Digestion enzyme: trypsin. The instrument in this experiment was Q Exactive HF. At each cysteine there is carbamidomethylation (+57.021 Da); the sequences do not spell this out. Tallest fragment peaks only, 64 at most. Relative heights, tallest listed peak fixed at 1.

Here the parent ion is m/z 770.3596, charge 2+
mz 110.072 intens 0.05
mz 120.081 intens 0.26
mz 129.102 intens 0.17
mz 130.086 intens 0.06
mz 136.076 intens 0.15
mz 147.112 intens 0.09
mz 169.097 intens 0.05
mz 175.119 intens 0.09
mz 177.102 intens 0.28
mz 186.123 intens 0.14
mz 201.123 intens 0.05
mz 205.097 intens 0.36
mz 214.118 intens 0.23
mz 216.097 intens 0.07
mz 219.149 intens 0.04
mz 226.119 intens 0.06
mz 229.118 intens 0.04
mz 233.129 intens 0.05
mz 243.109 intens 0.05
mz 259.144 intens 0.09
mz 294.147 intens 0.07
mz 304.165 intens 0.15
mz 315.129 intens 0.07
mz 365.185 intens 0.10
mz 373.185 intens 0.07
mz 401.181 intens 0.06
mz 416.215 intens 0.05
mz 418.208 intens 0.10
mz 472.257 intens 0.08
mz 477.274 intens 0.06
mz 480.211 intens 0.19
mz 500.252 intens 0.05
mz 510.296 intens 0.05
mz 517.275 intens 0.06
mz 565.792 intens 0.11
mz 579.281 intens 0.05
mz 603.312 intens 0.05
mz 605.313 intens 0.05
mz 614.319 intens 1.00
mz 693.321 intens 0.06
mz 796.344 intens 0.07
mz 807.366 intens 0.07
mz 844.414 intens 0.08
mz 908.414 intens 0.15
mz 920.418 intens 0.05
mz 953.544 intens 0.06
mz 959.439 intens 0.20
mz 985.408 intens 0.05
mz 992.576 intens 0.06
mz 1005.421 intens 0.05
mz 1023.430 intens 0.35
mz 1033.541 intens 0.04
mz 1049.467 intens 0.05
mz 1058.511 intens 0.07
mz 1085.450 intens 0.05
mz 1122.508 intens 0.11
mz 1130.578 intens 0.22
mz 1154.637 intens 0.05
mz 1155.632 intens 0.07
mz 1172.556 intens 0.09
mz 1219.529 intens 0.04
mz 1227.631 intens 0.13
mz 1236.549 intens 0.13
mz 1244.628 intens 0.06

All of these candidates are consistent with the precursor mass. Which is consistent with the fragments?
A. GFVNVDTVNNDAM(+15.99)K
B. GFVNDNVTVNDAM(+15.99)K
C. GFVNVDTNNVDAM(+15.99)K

Answer: C
Tally of matched b and y ions: 13 for A, 10 for B and 15 for C.

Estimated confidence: very strong
Labelled peaks:
y1 +K: 147.11
y2 +M(+15.99): 294.15
y3 +A: 365.19
y4 +D: 480.21
y5 +V: 579.28
y6 +N: 693.32
y7 +N: 807.37
y8 +T: 908.41
y9 +D: 1023.43
y10 +V: 1122.51
y11 +N: 1236.55
b2 +GF: 205.10
b3 +V: 304.17
b4 +N: 418.21
b5 +V: 517.28
y1-H2O: 129.10
y1-NH3: 130.09
y4-CH4SO: 416.22
y8-CH4SO: 844.41
y9-CH4SO: 959.44
y9-H2O: 1005.42
y10-CH4SO: 1058.51
y11-CH4SO: 1172.56
y11-NH3: 1219.53
b4-NH3: 401.18
b5-NH3: 500.25
a2: 177.10
immonium F: 120.08